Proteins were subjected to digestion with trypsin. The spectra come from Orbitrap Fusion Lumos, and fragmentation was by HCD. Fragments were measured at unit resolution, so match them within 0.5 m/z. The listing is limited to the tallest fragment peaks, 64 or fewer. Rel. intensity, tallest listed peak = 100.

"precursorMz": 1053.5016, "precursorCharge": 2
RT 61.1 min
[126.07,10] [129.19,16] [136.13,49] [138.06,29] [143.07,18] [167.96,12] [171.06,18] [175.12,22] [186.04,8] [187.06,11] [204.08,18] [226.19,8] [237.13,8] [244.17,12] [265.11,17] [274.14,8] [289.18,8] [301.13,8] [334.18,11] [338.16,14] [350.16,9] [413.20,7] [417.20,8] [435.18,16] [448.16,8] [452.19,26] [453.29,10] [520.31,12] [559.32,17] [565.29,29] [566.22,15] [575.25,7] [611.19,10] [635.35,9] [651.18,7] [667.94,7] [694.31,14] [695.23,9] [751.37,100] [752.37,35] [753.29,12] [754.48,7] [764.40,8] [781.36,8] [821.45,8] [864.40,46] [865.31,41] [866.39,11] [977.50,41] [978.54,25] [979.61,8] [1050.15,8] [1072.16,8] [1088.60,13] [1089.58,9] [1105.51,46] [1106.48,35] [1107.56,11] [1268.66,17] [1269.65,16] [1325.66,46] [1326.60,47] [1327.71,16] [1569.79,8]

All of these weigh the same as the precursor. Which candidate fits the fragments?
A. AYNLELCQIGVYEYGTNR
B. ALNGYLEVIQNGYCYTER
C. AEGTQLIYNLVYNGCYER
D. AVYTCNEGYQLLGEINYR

Answer: D (AVYTCNEGYQLLGEINYR).

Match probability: 99%
Marked peaks:
imm(Y): 136.13
a2: 143.07
b2: 171.06
y1: 175.12
b3: 334.18
y2: 338.16
b4-H2O: 417.20
b4: 435.18
y3: 452.19
y3 isotope: 453.29
b5-H2O: 520.31
y4: 565.29
y5: 694.31
y6: 751.37
y6 isotope: 752.37
b7-NH3: 764.40
b7: 781.36
b8-NH3: 821.45
y7: 864.40
y8: 977.50
y8 isotope: 978.54
y9-NH3: 1088.60
y9-NH3 isotope: 1089.58
y9: 1105.51
y9 isotope: 1106.48
y10: 1268.66
y10 isotope: 1269.65
y11: 1325.66
y11 isotope: 1326.60